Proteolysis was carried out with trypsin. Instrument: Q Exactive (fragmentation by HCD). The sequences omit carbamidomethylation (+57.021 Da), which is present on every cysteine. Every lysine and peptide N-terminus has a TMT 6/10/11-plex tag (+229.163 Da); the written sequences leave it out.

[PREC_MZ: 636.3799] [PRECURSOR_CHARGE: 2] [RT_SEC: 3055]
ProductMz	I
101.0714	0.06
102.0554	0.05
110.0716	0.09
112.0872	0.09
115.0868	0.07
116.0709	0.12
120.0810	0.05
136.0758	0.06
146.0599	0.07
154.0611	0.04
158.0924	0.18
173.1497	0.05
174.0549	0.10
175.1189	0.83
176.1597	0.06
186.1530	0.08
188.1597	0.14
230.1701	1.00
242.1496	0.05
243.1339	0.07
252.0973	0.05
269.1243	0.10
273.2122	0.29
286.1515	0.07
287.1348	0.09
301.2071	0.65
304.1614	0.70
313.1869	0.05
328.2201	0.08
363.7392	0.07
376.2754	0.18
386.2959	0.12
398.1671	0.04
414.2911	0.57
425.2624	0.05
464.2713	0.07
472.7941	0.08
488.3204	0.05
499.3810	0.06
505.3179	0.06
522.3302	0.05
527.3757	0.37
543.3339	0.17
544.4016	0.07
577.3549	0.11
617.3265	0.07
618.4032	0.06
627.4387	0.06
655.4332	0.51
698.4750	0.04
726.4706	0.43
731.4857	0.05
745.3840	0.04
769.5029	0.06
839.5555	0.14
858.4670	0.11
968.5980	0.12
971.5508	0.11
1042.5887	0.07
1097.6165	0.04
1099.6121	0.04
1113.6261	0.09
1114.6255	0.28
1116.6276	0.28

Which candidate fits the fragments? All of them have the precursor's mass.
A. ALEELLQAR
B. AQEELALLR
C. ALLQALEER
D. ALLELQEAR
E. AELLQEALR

Answer: C
A count of matched b and y ions gives 6 for A, 3 for B, 13 for C, 8 for D and 4 for E.

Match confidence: confident
Fragment assignments:
101.07	Imm-Q
102.06	Imm-E
112.09	Imm-R-NH3
158.09	y_1-NH3
175.12	y_1
230.17	whole tag
242.15	int LQ
243.13	int LE
273.21	a_1
286.15	y_2-H2O
287.13	y_2-NH3
301.21	b_1
304.16	y_2
313.19	int LQA
386.30	a_2
414.29	b_2
499.38	a_3
527.38	b_3
617.33	y_5
627.44	a_4
655.43	b_4
698.48	a_5
726.47	b_5
745.38	y_6
839.56	b_6
858.47	y_7
968.60	b_7
971.55	y_8